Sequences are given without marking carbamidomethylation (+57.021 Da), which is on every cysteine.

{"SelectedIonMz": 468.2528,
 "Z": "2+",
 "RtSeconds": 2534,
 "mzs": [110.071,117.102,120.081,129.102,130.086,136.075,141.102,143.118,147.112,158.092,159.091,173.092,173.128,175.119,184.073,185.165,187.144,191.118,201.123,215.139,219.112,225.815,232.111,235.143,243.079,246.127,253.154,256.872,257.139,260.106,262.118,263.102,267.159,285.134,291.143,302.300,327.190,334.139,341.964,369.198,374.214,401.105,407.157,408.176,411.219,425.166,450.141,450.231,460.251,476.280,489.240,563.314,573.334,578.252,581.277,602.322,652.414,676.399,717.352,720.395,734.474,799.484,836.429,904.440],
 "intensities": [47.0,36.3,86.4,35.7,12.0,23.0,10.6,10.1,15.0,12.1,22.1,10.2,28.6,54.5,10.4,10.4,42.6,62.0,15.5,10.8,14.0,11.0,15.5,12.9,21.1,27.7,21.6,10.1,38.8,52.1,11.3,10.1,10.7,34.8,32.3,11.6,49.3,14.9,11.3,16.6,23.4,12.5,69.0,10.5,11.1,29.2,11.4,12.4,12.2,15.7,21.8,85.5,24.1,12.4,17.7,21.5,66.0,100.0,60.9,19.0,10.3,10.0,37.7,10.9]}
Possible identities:
- VCLSSITR 99%
Molecular formula: C38H70N12O13S; Error: +0.5 ppm; Bond coverage: 5 of 7; Protein match: Large ribosomal subunit protein bL32m (A0A0F7SI80); Location: 110-117; Observed mass: 934.491 Da; Residues whose order the peaks leave open: S5-T7
Labelled peaks: 676.399: y(6)+; 563.314: y(5)+; 175.119: y(1)+; 260.106: b(2)+; 836.429: y(7)+; 476.280: y(4)+; 232.111: a(2)+; 158.092: y(1)-NH3+

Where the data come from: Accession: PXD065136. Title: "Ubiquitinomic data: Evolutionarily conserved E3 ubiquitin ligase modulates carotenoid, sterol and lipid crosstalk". Organism of origin: Phaffia rhodozyma. Sample conditions: strain: CBS 6938; material: cells; time: 12 h culture; extract: K-ε-GG ubiquitin remnant peptide enrichment. enzyme=trypsin. The peptide ions were fragmented by HCD; the mass spectrometer was Q Exactive HF-X.